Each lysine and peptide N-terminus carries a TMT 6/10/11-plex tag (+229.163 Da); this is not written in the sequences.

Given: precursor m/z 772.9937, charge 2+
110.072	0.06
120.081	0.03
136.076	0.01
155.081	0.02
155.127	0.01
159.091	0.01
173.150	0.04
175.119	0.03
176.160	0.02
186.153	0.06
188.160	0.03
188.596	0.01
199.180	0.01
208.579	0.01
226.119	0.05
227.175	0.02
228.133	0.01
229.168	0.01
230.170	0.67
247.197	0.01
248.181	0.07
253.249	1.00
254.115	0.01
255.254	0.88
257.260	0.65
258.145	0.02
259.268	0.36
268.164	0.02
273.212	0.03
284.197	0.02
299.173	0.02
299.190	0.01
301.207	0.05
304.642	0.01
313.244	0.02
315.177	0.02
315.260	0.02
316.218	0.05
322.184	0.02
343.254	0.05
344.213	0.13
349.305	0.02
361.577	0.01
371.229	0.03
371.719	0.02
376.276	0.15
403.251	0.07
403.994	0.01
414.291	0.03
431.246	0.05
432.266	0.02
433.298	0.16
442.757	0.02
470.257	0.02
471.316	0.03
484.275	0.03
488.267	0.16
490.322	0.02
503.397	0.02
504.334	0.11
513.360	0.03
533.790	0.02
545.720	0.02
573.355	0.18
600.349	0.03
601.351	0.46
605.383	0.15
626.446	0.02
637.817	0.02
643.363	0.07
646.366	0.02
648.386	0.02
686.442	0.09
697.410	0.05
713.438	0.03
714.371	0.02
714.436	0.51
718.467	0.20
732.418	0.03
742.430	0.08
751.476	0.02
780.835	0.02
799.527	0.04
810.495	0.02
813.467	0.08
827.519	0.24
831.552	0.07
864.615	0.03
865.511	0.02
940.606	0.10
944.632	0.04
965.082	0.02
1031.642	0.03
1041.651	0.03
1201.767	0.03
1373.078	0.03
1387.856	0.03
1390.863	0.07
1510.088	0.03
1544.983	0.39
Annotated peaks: y1 +K 376.28, y2 +G 433.30, y3 +A 504.33, y4 +T 605.38, y5 +L 718.47, y6 +I 831.55, y7 +L 944.63, y10 +SGL 1201.77, b1 +N 344.21, b2 +S 431.25, b3 +G 488.27, b4 +L 601.35, b5 +L 714.44, b6 +I 827.52, b7 +L 940.61, b8 +T 1041.65, b3-H2O 470.26, b5-NH3 697.41, b6-NH3 810.50, a1 316.22, a2 403.25, a4 573.36, a5 686.44, a6 799.53, parent 1544.98, int. SGL 258.15, int. GLL 284.20, int. SGLL 371.23, cleaved tag 230.17
Top candidate: NSGLLILTAGK
Assignment confidence: confident, 99%
Monoisotopic mass: 1543.9703 Da; Error: +1.6 ppm; Matched intensity: 47%; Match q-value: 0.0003; Protein's organism: Pisum sativum; Precursor neutral mass: 1543.973 Da; Order taken from the database: none

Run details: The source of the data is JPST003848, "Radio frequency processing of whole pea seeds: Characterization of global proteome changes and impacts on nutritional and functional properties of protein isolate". Species: Lathyrus oleraceus subsp. oleraceus. Recorded for this sample: material: seed protein isolate. Digestion was done with trypsin. MS used: Q Exactive.